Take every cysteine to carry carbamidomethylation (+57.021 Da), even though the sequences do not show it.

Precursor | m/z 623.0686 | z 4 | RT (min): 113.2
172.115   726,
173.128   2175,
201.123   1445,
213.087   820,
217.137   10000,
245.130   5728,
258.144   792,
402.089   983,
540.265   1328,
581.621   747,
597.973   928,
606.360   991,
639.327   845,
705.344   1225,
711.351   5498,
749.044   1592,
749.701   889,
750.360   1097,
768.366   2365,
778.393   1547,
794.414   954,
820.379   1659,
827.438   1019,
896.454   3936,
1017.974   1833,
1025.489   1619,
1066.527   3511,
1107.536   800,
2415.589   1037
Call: IMLPDEHVELSTVEKEVTYEK (confidence 0.90)
PTMs: none
Chemical formula: C110H177N25O38S
Calculated monoisotopic mass: 2488.2407 Da
Precursor error: +1.8 ppm
Share of listed intensity explained: 67%
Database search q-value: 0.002
Precursor neutral mass: 2488.245 Da
Order taken from the database: I1-M2, P4-H7, V8-K15, T18-Y19, E20-K21
Fragment ions:
217.137,a2
245.130,b2
711.351,y18^3
1066.527,y18^2
768.366,y6
173.128,internal LS-28
749.044,y19^3
201.123,internal LS
540.265,y4
750.360,y6-18
827.438,y14^2
639.327,y5
213.087,internal PD
1107.536,b19^2
258.144,y2-18

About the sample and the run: Conditions of this sample: strain: C57BL/6J; material: feces; treatment: 20% casein protein diet. The protease here was trypsin. Acquisition details: instrument Q Exactive HF, fragmentation HCD.